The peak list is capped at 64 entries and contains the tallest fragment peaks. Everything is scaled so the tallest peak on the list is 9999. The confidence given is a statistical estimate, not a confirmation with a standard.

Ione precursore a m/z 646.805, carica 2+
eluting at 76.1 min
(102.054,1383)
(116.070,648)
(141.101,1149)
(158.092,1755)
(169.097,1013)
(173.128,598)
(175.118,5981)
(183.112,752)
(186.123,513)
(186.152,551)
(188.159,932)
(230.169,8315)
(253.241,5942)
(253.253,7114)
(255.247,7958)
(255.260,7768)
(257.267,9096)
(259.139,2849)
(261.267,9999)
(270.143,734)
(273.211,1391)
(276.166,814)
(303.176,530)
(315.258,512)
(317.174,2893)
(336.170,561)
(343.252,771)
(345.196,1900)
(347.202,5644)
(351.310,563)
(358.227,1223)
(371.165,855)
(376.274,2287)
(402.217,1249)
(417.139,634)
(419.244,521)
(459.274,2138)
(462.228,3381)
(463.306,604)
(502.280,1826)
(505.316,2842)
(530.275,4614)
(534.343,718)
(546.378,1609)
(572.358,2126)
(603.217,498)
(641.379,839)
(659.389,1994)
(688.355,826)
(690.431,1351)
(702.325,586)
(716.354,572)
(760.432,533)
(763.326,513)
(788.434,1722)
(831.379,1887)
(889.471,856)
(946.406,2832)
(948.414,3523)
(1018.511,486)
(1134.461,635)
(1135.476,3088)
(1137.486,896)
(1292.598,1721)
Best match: (+229.16)-DGQWDDATR, firm
Modified residues: a TMT 6/10/11-plex tag on the N-terminus
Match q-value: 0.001
Order taken from the database: none
Ions assigned: 158.092 y_1-NH3, 175.118 y_1, 230.169 cleaved tag, 259.139 y_2-NH3, 276.166 y_2, 345.196 b_1, 347.202 y_3, 402.217 b_2, 417.139 internal WDD, 462.228 y_4, 502.280 a_3, 530.275 b_3, 688.355 a_4, 716.354 b_4, 763.326 y_6, 831.379 b_5, 946.406 b_6, 948.414 y_8, 1292.598 prec

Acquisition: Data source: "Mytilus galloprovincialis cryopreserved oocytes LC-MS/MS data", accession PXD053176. Sampled organism(s): Mytilus galloprovincialis. Sample details: material: oocytes; multiplexed conditions: seawater control, DMSO 1.5 M, ethylene glycol 1.5 M, each cryoprotectant with flash freezing or monitored slow freezing; fraction: 1. The protease used was trypsin. The data come from LTQ Orbitrap Elite.